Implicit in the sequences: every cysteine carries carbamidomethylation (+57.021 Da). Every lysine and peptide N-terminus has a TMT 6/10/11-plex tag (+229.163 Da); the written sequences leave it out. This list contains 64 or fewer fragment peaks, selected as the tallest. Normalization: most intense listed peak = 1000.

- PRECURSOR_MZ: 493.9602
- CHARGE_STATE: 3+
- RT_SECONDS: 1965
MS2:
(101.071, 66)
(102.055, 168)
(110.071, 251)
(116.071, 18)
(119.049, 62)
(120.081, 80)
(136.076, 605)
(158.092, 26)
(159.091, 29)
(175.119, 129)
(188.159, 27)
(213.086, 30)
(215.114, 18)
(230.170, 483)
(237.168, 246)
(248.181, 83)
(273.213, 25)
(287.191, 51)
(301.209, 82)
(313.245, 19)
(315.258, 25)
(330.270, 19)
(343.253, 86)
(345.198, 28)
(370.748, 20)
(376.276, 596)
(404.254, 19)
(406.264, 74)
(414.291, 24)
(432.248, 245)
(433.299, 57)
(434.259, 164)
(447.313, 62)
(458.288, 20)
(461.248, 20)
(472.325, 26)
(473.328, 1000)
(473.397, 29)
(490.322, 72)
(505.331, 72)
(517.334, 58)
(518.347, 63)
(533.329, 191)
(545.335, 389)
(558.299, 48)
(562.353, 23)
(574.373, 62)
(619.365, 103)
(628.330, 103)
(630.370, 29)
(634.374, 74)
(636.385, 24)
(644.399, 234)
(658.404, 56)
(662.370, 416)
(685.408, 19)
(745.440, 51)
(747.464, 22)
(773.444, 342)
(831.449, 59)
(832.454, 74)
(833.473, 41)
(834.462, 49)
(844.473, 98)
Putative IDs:
1) AMIVEAYPK, probability 0.99
Chemical formula: C63[13C]8H116N12[15N]2O17S
Precursor mass error: +1.0 ppm
From protein: Trifunctional enzyme subunit beta, mitochondrial (HADHB, P55084)
Location: 466-474
Species: Homo sapiens
Ion assignments: y1 = 376.28; y2 = 473.33; y2++ = 237.17; y3 = 636.39; b1 = 301.21; b2 = 432.25; b3 = 545.34; b4 = 644.40; b5 = 773.44; b6 = 844.47; y3-NH3 = 619.37; a1 = 273.21; a2 = 404.25; a3 = 517.33; imm E = 102.06; imm Y = 136.08; tag ion = 230.17

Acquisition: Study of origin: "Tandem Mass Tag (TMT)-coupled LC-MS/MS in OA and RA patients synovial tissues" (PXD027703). The sample is from Homo sapiens. Conditions of this sample: run type: fraction series; material: synovial tissue; mixed groups: rheumatoid arthritis pools and osteoarthritis pools; extract: high pH reversed-phase peptide fraction. The digesting enzyme was trypsin. The fragmentation method was HCD, and the measurements were made on Q Exactive.